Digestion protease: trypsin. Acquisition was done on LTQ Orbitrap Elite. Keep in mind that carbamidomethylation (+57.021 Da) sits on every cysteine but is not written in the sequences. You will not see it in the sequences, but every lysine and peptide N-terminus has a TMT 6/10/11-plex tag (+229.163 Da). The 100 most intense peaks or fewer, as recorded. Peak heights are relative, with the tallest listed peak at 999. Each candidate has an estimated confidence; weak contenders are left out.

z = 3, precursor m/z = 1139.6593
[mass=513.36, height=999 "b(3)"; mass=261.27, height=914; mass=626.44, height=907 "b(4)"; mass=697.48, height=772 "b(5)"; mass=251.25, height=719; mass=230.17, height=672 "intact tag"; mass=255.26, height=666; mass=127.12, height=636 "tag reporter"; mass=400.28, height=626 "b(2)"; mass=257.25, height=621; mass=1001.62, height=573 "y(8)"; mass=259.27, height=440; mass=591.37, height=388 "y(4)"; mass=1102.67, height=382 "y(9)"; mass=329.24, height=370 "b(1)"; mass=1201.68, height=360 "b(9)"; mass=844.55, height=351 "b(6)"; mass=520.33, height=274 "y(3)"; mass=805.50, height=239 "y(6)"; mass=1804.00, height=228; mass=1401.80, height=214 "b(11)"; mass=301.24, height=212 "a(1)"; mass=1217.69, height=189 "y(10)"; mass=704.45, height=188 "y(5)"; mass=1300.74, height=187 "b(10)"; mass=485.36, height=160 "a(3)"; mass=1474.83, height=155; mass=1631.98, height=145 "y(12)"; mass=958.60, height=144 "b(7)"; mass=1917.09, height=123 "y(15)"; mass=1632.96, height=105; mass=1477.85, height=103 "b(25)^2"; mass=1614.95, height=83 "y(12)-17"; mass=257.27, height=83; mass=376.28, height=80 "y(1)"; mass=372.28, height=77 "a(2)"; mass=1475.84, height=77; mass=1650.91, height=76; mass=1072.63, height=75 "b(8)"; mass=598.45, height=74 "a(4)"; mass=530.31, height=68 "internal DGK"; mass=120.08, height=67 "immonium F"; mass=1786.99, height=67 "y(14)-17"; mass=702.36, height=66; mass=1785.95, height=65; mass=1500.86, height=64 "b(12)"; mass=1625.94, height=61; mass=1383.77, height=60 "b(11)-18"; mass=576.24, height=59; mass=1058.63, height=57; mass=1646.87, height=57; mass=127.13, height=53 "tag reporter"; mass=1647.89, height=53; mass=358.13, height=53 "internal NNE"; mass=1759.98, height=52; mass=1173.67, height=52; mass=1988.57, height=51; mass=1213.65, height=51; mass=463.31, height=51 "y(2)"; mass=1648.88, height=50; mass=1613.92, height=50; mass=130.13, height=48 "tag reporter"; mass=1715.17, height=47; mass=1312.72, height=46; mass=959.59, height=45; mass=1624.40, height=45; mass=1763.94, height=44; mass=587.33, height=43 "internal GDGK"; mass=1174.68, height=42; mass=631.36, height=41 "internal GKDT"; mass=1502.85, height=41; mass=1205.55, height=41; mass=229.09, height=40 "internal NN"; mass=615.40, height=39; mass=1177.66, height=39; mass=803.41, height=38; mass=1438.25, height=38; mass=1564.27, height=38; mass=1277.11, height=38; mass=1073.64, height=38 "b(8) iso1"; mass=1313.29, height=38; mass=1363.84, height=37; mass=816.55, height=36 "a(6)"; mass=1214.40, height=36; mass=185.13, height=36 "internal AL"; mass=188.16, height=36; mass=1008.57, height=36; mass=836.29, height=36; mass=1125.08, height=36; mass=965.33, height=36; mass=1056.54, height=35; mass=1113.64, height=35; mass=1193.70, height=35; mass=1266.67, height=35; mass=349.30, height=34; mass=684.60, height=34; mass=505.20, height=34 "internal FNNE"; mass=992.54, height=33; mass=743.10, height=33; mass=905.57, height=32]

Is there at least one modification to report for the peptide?
Nope.

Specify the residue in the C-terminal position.
Lysine (K).

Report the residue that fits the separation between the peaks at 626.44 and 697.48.
It works out to 71.04, which fits alanine (A) (residue mass 71.04).

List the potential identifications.
VALIAFNNEVTVIGDGKDTPVTIAGSK - 99%

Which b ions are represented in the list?
b1, b2, b3, b4, b5, b6, b7, b8, b9, b10, b11, b12 and b25.

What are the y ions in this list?
y1, y2, y3, y4, y5, y6, y8, y9, y10, y12 and y15.